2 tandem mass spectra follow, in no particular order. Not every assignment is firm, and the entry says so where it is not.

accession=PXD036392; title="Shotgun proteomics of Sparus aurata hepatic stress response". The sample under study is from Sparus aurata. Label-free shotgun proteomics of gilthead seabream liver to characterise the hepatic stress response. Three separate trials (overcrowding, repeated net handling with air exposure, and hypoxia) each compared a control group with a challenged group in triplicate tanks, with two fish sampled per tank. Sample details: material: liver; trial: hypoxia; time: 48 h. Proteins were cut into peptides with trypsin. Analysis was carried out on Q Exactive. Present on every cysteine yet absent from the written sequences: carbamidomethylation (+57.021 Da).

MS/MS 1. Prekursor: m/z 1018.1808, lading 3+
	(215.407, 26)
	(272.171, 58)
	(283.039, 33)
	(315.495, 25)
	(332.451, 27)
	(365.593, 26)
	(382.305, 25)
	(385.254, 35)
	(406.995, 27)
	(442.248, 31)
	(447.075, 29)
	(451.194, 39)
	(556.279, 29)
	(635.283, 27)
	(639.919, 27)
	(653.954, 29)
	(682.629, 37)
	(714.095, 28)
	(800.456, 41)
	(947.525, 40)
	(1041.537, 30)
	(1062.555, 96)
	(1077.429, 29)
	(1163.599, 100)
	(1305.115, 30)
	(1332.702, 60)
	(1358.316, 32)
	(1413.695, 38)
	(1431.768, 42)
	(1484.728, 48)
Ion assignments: y2 +PR 272.171; y3 +L 385.254; y7 800.456; y8 +F 947.525; y9 +N[Deamidated] 1062.555; y10 +T 1163.599; y12 +SY 1413.695; y13 +A 1484.728; b10 1041.537
Assignment: IYEAHVGIASPESTIASYTN[Deamidated]FTTNVLPR, probability 90%
Bond coverage: 9 of 27
Protein: 1,4-alpha-glucan branching enzyme (GBE1, A0A671V463)

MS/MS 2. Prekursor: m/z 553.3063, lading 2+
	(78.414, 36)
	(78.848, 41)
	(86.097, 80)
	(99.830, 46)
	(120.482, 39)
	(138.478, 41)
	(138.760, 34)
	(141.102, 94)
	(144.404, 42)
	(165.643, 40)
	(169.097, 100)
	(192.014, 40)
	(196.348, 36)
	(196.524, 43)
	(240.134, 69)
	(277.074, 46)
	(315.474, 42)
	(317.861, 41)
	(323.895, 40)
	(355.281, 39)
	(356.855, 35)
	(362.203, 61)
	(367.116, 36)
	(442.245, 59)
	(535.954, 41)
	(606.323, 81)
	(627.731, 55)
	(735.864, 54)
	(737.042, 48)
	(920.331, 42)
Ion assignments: y4 362.203; y6 +PF 606.323; b2 +PA 169.097; b3 +A 240.134; a2 141.102; immonium L/I 86.097
Assignment: PAAFIPFSAGK, probability 60%